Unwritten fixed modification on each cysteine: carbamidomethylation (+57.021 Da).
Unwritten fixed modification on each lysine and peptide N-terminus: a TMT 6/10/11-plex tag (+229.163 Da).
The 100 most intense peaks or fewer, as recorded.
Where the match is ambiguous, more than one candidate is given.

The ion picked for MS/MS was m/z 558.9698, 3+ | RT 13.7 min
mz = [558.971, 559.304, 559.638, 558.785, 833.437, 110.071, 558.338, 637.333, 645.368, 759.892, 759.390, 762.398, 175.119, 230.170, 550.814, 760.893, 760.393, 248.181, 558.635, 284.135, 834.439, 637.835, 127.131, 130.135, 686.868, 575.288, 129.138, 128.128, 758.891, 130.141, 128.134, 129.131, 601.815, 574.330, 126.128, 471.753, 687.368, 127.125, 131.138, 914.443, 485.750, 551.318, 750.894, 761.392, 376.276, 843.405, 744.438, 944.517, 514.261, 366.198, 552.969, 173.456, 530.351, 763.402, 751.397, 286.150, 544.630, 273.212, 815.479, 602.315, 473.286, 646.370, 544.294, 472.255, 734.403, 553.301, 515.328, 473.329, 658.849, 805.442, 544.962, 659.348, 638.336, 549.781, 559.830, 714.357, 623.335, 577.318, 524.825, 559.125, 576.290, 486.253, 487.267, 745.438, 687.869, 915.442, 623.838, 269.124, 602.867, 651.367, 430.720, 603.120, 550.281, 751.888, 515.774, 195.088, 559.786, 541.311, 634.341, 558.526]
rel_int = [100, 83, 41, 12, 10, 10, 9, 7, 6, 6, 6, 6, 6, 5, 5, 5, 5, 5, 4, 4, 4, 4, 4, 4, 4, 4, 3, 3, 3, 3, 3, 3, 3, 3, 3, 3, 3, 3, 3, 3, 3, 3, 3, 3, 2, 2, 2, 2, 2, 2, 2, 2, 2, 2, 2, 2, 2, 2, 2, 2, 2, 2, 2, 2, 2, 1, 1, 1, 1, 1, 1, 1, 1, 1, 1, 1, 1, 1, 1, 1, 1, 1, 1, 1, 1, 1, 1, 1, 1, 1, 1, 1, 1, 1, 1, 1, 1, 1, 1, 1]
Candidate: ETDREAVATAVQR - 99%
Chemical formula: C66[13C]4H120N21[15N]O25 | Monoisotopic mass: 1673.8900 Da | Mass error: -1.4 ppm | Share of listed intensity explained: 71% | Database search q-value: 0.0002 | Protein: Exocyst complex component 3 (EXOC3, O60645) | Location: 3-15 | Neutral mass: 1673.888 Da | Stretches of unproven order: T2-D3
Fragment ions: 126.128 -> reporter ion, 127.125 -> reporter ion, 127.131 -> reporter ion, 128.128 -> reporter ion, 128.134 -> reporter ion, 129.131 -> reporter ion, 129.138 -> reporter ion, 130.135 -> reporter ion, 130.141 -> reporter ion, 131.138 -> reporter ion, 175.119 -> y1, 230.170 -> whole tag, 286.150 -> y2-NH3, 366.198 -> b4^2, 430.720 -> b5^2, 473.286 -> y4, 515.774 -> b7^2, 550.814 -> y10^2, 551.318 -> y10^2 isotope, 552.969 -> precursor-H2O^3, 553.301 -> precursor-H2O^3 isotope, 558.971 -> precursor^3, 559.304 -> precursor^3 isotope, 559.638 -> precursor^3 2nd isotope, 574.330 -> y5, 575.288 -> b3, 576.290 -> b3 isotope, 601.815 -> b9^2, 602.315 -> b9^2 isotope, 637.333 -> b10^2, 637.835 -> b10^2 isotope, 638.336 -> b10^2 2nd isotope, 645.368 -> y6, 646.370 -> y6 isotope, 658.849 -> y12^2, 659.348 -> y12^2 isotope, 686.868 -> b11^2, 687.368 -> b11^2 isotope, 687.869 -> b11^2 2nd isotope, 714.357 -> b4-NH3, 744.438 -> y7, 745.438 -> y7 isotope, 750.894 -> b12^2, 751.397 -> b12^2 isotope, 815.479 -> y8, 843.405 -> b5-NH3, 914.443 -> b6-NH3, 915.442 -> b6-NH3 isotope, 944.517 -> y9

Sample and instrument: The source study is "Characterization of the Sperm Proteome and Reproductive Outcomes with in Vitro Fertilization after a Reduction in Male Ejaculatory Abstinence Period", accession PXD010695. Biological source: Homo sapiens. Sample details: material: sperm from semen; clinical group: normal. Proteolysis: trypsin. MS/MS on Orbitrap Fusion, fragmentation by HCD.